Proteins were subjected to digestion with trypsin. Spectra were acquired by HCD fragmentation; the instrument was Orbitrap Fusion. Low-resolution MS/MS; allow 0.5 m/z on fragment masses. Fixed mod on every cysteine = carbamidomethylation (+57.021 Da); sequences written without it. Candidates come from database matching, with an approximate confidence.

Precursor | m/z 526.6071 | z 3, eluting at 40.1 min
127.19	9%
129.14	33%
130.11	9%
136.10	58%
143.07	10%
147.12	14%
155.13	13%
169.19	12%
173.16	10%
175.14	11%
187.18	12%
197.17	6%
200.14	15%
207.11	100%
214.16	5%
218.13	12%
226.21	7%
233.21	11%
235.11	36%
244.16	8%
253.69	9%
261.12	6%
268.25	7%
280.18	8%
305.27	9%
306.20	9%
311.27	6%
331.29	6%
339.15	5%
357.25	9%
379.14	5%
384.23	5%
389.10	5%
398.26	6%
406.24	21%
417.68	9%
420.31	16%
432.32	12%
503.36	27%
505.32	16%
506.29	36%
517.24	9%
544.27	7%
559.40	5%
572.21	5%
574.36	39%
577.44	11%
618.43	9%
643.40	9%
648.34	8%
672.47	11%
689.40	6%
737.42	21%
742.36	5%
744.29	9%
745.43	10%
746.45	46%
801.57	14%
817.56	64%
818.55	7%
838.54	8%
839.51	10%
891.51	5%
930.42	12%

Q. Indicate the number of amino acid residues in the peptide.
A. It has 16 residues.

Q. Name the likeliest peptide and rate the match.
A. AKEATADGPYAATLAK (confidence 99%)

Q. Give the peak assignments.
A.
  136.10 immonium Y
  574.36 y6
  129.14 y1-H2O
  503.36 y5
  737.42 y7
  200.14 b2
  147.12 y1
  218.13 y2
  432.32 y4
  417.68 y8++
  744.29 b8
  544.27 a6
  331.29 y3
  311.27 b3-H2O
  891.51 y9
  572.21 b6

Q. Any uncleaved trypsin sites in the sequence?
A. The chain stayed uncut after K2, which makes 1.

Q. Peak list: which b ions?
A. b2, b6 and b8.

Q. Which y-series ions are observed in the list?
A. y1, y2, y3, y4, y5, y6, y7, y8 and y9.